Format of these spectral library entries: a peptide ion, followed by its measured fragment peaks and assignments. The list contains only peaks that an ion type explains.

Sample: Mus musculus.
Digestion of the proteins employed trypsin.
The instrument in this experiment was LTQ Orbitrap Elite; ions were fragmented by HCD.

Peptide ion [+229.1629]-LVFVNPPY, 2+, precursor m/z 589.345
- 279.134 = 999 (y2)
- 230.170 = 868 (tag ion)
- 442.322 = 785 (b2)
- 343.254 = 671 (b1)
- 376.187 = 590 (y3)
- 688.458 = 520 (b4)
- 315.260 = 260 (a1)
- 802.501 = 235 (b5)
- 120.081 = 228 (immonium F)
- 136.076 = 119 (immonium Y)
- 182.081 = 72 (y1)
Confidence: 0.99

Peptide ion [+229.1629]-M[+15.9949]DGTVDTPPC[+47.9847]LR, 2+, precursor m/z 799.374
- 175.119 = 999 (y1)
- 288.203 = 647 (y2)
- 428.233 = 130 (b2-CH4SO)
- 864.400 = 113 (b6)
- 901.449 = 101 (b7-CH4SO)
- 586.306 = 100 (b4-CH4SO)
- 633.306 = 98 (y5)
- 158.092 = 80 (y1-NH3)
- 230.170 = 72 (tag ion)
- 685.372 = 62 (b5-CH4SO)
- 650.302 = 54 (b4)
- 536.250 = 42 (y4)
- 439.197 = 40 (y3)
- 271.177 = 36 (y2-NH3)
- 377.211 = 29 (b1)
- 965.441 = 28 (b7)
- 485.255 = 28 (b3-CH4SO)
- 346.105 = 26 (int. PPC[+47.9847])
- 492.234 = 21 (b2)
Confidence: 0.90

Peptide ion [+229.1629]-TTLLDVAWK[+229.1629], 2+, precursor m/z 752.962
- 230.170 = 999 (tag ion)
- 773.461 = 867 (b5)
- 376.277 = 416 (y1)
- 432.266 = 294 (b2)
- 545.351 = 275 (b3)
- 562.355 = 265 (y2)
- 633.392 = 251 (y3)
- 331.218 = 230 (b1)
- 732.463 = 213 (y4)
- 943.567 = 191 (b7)
- 872.533 = 168 (b6)
- 303.223 = 143 (a1)
- 847.488 = 128 (y5)
- 658.438 = 117 (b4)
- 517.353 = 92 (a3)
- 404.273 = 83 (a2)
- 159.092 = 72 (immonium W)
- 414.256 = 67 (b2-H2O)
- 960.569 = 63 (y6)
Confidence: 0.99

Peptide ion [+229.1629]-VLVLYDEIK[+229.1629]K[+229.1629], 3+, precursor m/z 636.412
- 230.171 = 999 (tag ion)
- 329.239 = 345 (b1)
- 442.322 = 327 (b2)
- 376.276 = 318 (y1)
- 541.391 = 284 (b3)
- 301.243 = 257 (a1)
- 488.334 = 202 (y4^2)
- 932.563 = 156 (b6)
- 654.476 = 131 (b4)
- 683.920 = 129 (y7^2)
- 789.996 = 116 (y9^2)
- 136.076 = 113 (immonium Y)
- 1061.619 = 100 (b7)
- 423.814 = 74 (y3^2)
- 1253.761 = 72 (y6)
Confidence: 0.99

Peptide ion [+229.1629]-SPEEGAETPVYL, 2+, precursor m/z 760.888
- 136.076 = 999 (immonium Y)
- 230.171 = 712 (tag ion)
- 800.401 = 523 (b6)
- 169.133 = 521 (int. PV-CO)
- 929.446 = 408 (b7)
- 197.128 = 384 (int. PV)
- 317.201 = 325 (b1)
- 543.299 = 292 (b3)
- 295.166 = 289 (y2)
- 901.447 = 264 (a7)
- 672.346 = 258 (b4)
- 729.369 = 244 (b5)
- 1012.486 = 221 (b8-H2O)
- 1030.484 = 218 (b8)
Confidence: 0.99

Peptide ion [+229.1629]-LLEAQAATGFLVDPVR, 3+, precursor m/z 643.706
- 371.240 = 999 (y3)
- 585.385 = 699 (b3)
- 784.477 = 418 (b5)
- 656.418 = 405 (b4)
- 230.170 = 353 (tag ion)
- 120.081 = 322 (immonium F)
- 175.119 = 283 (y1)
- 1003.560 = 225 (y9)
- 855.522 = 210 (b6)
- 343.255 = 206 (b1)
- 456.343 = 180 (b2)
- 902.504 = 160 (y8)
- 354.214 = 156 (y3-NH3)
- 698.417 = 138 (y6)
- 845.493 = 104 (y7)
- 200.103 = 90 (int. AQ)
- 486.268 = 87 (y4)
- 926.553 = 80 (b7)
Confidence: 0.99